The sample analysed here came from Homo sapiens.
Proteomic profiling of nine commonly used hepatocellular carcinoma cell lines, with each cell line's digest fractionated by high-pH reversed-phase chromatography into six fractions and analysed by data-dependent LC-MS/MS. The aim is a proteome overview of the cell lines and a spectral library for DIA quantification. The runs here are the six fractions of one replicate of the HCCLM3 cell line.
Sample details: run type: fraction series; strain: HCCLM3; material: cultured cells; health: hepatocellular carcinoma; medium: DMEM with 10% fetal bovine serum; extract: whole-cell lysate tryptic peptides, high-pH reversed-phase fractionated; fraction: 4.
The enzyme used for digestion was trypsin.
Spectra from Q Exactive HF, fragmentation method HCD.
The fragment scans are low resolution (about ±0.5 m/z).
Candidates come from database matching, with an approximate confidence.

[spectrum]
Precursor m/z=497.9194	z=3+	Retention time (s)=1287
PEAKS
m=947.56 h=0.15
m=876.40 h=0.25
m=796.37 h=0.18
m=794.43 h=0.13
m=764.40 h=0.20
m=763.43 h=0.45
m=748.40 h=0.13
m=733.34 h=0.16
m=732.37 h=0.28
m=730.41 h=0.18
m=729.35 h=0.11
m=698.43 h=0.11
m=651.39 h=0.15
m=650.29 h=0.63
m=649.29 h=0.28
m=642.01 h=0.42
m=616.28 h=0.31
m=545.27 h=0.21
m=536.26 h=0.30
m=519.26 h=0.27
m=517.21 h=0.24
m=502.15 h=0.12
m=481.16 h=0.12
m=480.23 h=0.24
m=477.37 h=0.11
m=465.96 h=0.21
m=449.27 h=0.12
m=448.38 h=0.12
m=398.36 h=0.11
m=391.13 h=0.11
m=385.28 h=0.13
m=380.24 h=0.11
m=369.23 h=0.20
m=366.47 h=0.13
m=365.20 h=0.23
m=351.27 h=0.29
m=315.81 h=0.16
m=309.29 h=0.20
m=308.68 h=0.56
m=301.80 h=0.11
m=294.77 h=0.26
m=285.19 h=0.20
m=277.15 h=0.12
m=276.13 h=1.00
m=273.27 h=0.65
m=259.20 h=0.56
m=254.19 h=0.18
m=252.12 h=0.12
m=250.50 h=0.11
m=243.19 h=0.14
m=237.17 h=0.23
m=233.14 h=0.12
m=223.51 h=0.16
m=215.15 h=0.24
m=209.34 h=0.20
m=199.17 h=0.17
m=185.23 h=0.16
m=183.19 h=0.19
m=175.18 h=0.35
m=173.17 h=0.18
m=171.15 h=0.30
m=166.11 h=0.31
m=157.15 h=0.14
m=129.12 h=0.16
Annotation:
ion	m/z
y1	175.18
y2	276.13
y3	391.13
y4	519.26
y5	650.29
y6	763.43
y7	876.40
y8	947.56
b2	237.17
b3	351.27
b5	545.27
b5++	273.27
b6	616.28
b6++	308.68
b7	729.35
b7++	365.20
y1-H2O	157.15
a4	380.24
y5 M+1	651.39
y6 M+1	764.40
Sequence: VHNGHALLMQDTR
Probability correct: 0.99
Next best: none
Modifications: none
Share of listed intensity explained: 43%
Backbone bonds with an ion: 10 of 12
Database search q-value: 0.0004
Protein's organism: Homo sapiens
Neutral mass: 1490.736 Da